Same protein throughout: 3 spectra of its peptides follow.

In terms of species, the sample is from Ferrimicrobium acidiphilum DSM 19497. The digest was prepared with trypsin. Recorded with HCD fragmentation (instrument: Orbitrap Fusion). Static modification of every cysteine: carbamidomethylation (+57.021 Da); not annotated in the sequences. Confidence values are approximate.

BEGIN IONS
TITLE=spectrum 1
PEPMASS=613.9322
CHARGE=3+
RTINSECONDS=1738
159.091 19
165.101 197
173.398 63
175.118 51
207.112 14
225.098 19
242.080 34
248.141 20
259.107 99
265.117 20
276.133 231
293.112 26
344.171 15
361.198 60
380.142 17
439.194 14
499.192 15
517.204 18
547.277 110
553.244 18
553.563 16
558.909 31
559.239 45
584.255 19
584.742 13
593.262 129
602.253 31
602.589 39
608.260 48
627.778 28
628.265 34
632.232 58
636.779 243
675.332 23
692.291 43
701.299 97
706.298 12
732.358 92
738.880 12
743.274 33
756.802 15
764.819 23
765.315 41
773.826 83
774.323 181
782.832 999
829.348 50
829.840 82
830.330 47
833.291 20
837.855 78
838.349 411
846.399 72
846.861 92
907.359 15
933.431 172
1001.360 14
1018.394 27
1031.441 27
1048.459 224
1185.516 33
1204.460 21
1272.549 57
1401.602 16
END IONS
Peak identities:
y1 +R: 175.118
y2 +W: 361.198
y3 +W: 547.277
y4 +Q: 675.332
y5 +G: 732.358
y6 +N: 846.399
y7 +S: 933.431
y8 +D: 1048.459
y9 +H: 1185.516
y9^2: 593.262
y10 +S: 1272.549
y10^2: 636.779
y11 +E: 1401.602
y11^2: 701.299
y12^2 +Y: 782.832
y13^2 +Q: 846.861
b2 +FQ: 276.133
b3 +Y: 439.194
b7: 907.359
y2-NH3: 344.171
y8-NH3: 1031.441
y9-H2O^2: 584.255
y10-H2O^2: 627.778
y10-NH3^2: 628.265
y11-H2O^2: 692.291
y12-H2O^2: 773.826
y13-H2O^2: 837.855
y13-NH3^2: 838.349
b2-NH3: 259.107
b6-H2O: 774.323
a2: 248.141
precursor-NH3^3: 608.260
int SH: 225.098
int YE-CO: 265.117
int YE: 293.112
int YES: 380.142
int YESH: 517.204
W immonium: 159.091
First choice: FQYESHDSNGQWWR
Certainty: 99%

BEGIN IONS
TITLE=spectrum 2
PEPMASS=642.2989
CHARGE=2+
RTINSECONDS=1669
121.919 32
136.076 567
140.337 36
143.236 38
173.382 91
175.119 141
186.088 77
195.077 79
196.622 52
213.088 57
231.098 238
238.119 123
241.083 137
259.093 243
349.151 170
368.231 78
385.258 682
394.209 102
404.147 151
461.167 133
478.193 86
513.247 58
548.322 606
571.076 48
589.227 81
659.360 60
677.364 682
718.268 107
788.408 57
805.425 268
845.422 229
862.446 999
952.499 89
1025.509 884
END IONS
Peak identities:
y1 +R: 175.119
y3 +PL: 385.258
y4 +Y: 548.322
y5 +E: 677.364
y6 +Q: 805.425
y7 +G: 862.446
y8 +Y: 1025.509
b2 +EE: 259.093
y3-NH3: 368.231
y5-H2O: 659.360
y6-H2O^2: 394.209
y7-NH3: 845.422
b2-H2O: 241.083
b3-H2O: 404.147
b4-H2O: 461.167
b5-H2O: 589.227
b6-H2O: 718.268
a2: 231.098
int GQ: 186.088
int YGQ: 349.151
int EYGQ: 478.193
Y immonium: 136.076
First choice: EEYGQEYPLR
Certainty: 99%

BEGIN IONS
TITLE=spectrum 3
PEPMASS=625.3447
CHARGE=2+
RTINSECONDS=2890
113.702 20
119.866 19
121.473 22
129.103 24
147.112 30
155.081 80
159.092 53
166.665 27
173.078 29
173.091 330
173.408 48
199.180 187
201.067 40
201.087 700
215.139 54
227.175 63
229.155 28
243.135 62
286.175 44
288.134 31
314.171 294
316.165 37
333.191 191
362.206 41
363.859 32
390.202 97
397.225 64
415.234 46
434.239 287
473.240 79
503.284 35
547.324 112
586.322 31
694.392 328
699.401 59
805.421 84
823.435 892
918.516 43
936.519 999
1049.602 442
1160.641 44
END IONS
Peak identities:
y1 +K: 147.112
y2 +W: 333.191
y3 +T: 434.239
y4 +L: 547.324
y5 +F: 694.392
y6 +E: 823.435
y7 +I: 936.519
y8 +I: 1049.602
b2 +AE: 201.087
b3 +I: 314.171
y1-H2O: 129.103
y2-NH3: 316.165
y6-H2O: 805.421
y7-H2O: 918.516
y9-H2O: 1160.641
a2: 173.091
a3: 286.175
int II-CO: 199.180
int LT: 215.139
int II: 227.175
int EI: 243.135
int TW: 288.134
int FLT: 362.206
int IEF: 390.202
int IIEF: 503.284
W immonium: 159.092
First choice: AEIIEFLTWK
Certainty: 99%

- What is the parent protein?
  SnoaL-like domain protein (FEAC_10700, A0A0D8FV33).

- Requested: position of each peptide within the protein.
  AEIIEFLTWK (56-65), FQYESHDSNGQWWR (90-103), EEYGQEYPLR (144-153).

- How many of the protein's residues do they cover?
  Sequence coverage is 22% (34 of 153 residues).